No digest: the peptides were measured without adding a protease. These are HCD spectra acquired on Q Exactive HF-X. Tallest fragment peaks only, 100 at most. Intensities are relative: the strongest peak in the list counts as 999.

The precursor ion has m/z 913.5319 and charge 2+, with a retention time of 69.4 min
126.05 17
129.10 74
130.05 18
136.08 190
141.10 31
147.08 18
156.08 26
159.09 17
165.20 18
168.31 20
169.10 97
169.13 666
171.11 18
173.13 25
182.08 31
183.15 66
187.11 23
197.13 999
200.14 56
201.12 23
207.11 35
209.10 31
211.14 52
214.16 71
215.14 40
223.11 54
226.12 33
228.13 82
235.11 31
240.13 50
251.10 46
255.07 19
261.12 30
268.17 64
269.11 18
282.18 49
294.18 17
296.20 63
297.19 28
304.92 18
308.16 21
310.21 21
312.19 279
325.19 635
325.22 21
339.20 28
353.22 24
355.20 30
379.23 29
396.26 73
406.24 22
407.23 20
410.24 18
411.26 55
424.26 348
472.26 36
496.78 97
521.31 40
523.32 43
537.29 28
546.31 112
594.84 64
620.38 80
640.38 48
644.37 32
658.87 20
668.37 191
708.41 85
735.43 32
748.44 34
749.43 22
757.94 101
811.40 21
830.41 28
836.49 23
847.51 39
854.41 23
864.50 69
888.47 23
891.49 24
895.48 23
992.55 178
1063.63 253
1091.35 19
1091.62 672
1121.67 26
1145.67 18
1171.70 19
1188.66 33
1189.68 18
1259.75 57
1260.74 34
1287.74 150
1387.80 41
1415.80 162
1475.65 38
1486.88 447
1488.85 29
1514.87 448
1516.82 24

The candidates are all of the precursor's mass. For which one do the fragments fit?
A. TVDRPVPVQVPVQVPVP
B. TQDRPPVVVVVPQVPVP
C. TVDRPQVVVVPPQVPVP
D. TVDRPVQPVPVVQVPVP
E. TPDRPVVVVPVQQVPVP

Candidate A, TVDRPVPVQVPVQVPVP. The b and y ion matches total 18 for A, 14 for B, 12 for C, 16 for D and 11 for E.

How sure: 0.99
Peak annotations: [(215.14, "y2"), (312.19, "y3"), (411.26, "y4"), (735.43, "y7"), (201.12, "b2"), (668.37, "b6"), (864.50, "b8"), (992.55, "b9"), (496.78, "b9 2+"), (1091.62, "b10"), (546.31, "b10 2+"), (594.84, "b11 2+"), (1287.74, "b12"), (644.37, "b12 2+"), (1415.80, "b13"), (708.41, "b13 2+"), (1514.87, "b14"), (757.94, "b14 2+"), (197.13, "y2-H2O"), (294.18, "y3-H2O"), (749.43, "b14-NH3 2+"), (173.13, "a2"), (836.49, "a8"), (1063.63, "a10"), (1259.75, "a12"), (1387.80, "a13"), (1486.88, "a14"), (296.20, "internal VPV"), (325.19, "internal PVQ"), (424.26, "internal VPVQ"), (521.31, "internal PVPVQ"), (620.38, "internal PVPVQV")]